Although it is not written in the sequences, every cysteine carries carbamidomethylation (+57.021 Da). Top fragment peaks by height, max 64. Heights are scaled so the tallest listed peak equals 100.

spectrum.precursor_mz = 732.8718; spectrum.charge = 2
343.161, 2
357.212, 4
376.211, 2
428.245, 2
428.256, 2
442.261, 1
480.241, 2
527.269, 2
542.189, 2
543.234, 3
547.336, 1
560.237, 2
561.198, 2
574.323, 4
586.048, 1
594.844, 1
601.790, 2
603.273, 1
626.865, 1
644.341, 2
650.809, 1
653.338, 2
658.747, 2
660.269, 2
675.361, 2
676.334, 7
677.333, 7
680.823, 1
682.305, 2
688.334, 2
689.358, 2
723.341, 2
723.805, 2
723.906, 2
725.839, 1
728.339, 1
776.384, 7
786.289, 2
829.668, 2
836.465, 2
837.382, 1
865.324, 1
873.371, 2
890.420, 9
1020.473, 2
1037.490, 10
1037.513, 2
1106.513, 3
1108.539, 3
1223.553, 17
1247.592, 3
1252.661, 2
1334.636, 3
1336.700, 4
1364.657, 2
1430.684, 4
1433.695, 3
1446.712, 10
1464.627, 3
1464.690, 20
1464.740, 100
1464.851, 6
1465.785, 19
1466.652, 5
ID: LKDAFNSDNEIAK (0.99)
Calculated mass: 1463.7256 Da
Explained intensity: 55%
Bonds covered: 9 of 12
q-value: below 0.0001
Taxon: Chryseobacterium nematophagum
Neutral mass: 1463.729 Da
Ion assignments: 357.212 b3 | 428.245 b4 | 442.261 y4-H2O | 574.323 y5 | 603.273 y11-H2O^2 | 650.809 b12-H2O^2 | 676.334 y12^2 | 689.358 b6 | 776.384 b7 | 890.420 y8 | 1020.473 y9-NH3 | 1037.490 y9 | 1108.539 y10 | 1223.553 y11 | 1247.592 b11 | 1334.636 y12-NH3 | 1464.740 p

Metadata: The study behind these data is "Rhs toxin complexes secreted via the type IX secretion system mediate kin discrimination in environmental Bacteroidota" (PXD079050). The specimen is from Chryseobacterium nematophagum. The sample: material: culture supernatant (secreted proteins); time: overnight culture; extract: TCA precipitation. Proteins were subjected to digestion with trypsin. These spectra were measured on timsTOF HT.